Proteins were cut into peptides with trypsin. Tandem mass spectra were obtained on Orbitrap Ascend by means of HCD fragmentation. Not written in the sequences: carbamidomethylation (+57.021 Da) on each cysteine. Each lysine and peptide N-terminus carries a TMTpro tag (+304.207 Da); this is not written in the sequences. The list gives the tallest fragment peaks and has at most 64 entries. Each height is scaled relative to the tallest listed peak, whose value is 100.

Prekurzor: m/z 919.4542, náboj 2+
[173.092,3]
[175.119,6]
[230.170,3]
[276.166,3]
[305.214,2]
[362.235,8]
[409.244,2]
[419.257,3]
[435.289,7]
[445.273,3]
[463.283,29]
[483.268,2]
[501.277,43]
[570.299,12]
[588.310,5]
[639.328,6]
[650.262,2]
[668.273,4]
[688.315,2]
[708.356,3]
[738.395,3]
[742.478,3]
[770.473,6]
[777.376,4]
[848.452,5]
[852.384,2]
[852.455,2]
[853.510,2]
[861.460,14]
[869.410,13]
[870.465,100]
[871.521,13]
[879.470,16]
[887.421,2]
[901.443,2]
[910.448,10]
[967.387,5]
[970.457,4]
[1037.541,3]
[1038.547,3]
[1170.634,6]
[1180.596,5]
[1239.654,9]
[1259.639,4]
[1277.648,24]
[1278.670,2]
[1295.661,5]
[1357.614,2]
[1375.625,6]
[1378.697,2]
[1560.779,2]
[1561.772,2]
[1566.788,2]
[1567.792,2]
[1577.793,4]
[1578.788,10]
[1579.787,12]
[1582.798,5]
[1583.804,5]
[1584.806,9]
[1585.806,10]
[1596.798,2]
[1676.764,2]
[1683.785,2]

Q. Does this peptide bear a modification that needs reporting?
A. Yes. To be listed: phosphorylation on S10.

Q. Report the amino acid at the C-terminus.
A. It is arginine (R).

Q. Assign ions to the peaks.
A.
175.119  y1
276.166  y2
501.277  y4
668.273  y5
967.387  y8
1375.625  y12
688.315  y12++
362.235  b1
463.283  b2
770.473  b5
871.521  b6
1170.634  b9
483.268  y4-H2O
570.299  y5-H3PO4
650.262  y5-H2O
869.410  y8-H3PO4
970.457  y9-H3PO4
1180.596  y11-H3PO4
1277.648  y12-H3PO4
1357.614  y12-H2O
639.328  y12-H3PO4++
1378.697  y13-H3PO4
445.273  b2-H2O
853.510  b6-H2O
1239.654  b10-H3PO4
435.289  a2
742.478  a5
870.465  precursor-H3PO4++
910.448  precursor-H2O++
409.244  TPPL internal
305.214  tag ion

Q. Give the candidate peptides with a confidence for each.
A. GTPPLTPSDS[Phospho]PQTR
Chance of being right: 99%

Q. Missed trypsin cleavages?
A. No missed sites.

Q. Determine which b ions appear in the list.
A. b1, b2, b5, b6 and b9.